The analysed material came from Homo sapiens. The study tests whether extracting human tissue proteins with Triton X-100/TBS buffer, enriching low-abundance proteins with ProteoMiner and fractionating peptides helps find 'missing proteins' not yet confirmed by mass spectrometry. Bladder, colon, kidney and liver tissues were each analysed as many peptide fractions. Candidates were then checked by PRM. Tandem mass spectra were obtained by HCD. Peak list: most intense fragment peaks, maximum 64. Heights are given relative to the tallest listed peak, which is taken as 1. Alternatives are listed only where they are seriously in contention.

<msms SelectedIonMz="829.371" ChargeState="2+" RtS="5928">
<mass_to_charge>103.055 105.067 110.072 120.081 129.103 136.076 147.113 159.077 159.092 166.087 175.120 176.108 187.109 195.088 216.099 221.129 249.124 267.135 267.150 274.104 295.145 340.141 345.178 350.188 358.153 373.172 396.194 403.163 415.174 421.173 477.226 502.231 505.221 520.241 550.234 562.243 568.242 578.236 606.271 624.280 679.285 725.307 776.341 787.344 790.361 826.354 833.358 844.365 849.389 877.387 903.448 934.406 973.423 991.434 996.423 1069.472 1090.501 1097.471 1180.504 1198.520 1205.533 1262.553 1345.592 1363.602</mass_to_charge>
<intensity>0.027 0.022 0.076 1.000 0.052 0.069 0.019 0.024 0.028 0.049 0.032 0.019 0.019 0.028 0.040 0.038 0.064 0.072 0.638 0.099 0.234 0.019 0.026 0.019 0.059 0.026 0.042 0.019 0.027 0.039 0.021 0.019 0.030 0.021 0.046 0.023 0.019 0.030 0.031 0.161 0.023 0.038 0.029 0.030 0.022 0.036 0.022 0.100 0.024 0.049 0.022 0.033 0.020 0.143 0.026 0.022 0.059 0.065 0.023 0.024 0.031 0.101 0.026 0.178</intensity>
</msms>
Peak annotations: y1 = 166.087, y2 = 267.135, y5 = 624.280, y6 = 787.344, y7 = 844.365, y8 = 991.434, y9 = 1090.501, y10 = 1205.533, y11 = 1262.553, y12 = 1363.602, b2 = 295.145, b3 = 396.194, b5 = 568.242, y2-H2O = 249.124, y5-H2O = 606.271, y7-H2O = 826.354, y8-H2O = 973.423, y12-H2O = 1345.592, b5-H2O = 550.234, a2 = 267.150, TG internal = 159.077, HG internal = 195.088, TGD internal = 274.104, GYH internal = 358.153, TGDV internal = 373.172, GYHG internal = 415.174, FTGD internal = 421.173, FGYH internal = 505.221, imm H = 110.072, imm F = 120.081, imm Y = 136.076
Candidate sequences:
* FFTGDVFGYHGYTF (near certain)
Mods: none
Formula: C83H100N16O21
Bond coverage: 10 of 13
Protein: SUMO-activating enzyme subunit 1 (SAE1, Q9UBE0)
Position in protein: 153-166
Observed mass: 1656.727 Da